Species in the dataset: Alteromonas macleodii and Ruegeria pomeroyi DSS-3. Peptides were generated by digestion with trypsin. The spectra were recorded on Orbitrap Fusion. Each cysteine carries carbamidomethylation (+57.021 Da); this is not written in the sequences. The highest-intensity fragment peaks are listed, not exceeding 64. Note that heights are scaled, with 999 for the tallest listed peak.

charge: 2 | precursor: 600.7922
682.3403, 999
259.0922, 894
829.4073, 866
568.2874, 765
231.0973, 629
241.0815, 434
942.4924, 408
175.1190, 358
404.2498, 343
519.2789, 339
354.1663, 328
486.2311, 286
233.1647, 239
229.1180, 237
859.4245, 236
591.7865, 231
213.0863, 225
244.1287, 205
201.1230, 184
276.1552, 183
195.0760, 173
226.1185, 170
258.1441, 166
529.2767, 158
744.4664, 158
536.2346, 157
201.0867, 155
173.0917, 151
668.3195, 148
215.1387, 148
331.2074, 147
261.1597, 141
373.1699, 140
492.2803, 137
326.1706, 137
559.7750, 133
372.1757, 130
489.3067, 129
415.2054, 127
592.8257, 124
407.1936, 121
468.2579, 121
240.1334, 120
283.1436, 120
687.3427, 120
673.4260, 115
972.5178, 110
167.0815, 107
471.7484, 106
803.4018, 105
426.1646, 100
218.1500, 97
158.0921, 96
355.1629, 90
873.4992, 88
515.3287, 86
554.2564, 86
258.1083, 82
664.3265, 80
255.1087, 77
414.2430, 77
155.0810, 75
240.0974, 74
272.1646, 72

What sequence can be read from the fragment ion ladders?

Precursor (2+) at m/z 600.7922: neutral mass 1199.570 Da.

y ladder (C-terminus first), start = water + proton (19.018):
y2 276.1552: +257.1374 = possibly E + K, or R + T (order not shown)
y3 404.2498: +128.0946 = K
y4 519.2789: +115.0291 = D
y5 682.3403: +163.0614 = Y
y6 829.4073: +147.0670 = F
y7 942.4924: +113.0851 = L/I
From the final y ion to the whole peptide (MH+): 258.08 = a mass that would fit E + E

b ions: N-terminus first, starting mass one proton (1.007):
b2 259.0922: +258.0849 = a mass that would fit E + E
b3 372.1757: +113.0835 = L/I

So far the sequence reads [gap 258.0849]LFYDK[gap 257.1374], with masses in place of the unread parts. Each L may be isoleucine.

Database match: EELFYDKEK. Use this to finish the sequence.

The gap of 258.0849 is EE, calculated 258.085.
The gap of 257.1374 is EK, calculated 257.138.
Calculated mass 1199.571 Da; observed 1199.570 Da.

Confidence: almost certain
Ion assignments: 682.3403 [y5]; 259.0922 [b2]; 829.4073 [y6]; 231.0973 [a2]; 241.0815 [b2-H2O]; 942.4924 [y7]; 404.2498 [y3]; 519.2789 [y4]; 354.1663 [b3-H2O]; 233.1647 [int LF-CO]; 591.7865 [precursor-H2O^2]; 244.1287 [int DK]; 276.1552 [y2]; 258.1441 [y2-H2O]; 536.2346 [int YDKE]; 261.1597 [int LF]; 373.1699 [int DKE]; 372.1757 [b3]; 415.2054 [y6^2]; 407.1936 [int YDK]; 471.7484 [y7^2]; 426.1646 [int FYD]; 355.1629 [int DKE-H2O]; 554.2564 [int FYDK]; 664.3265 [y5-H2O]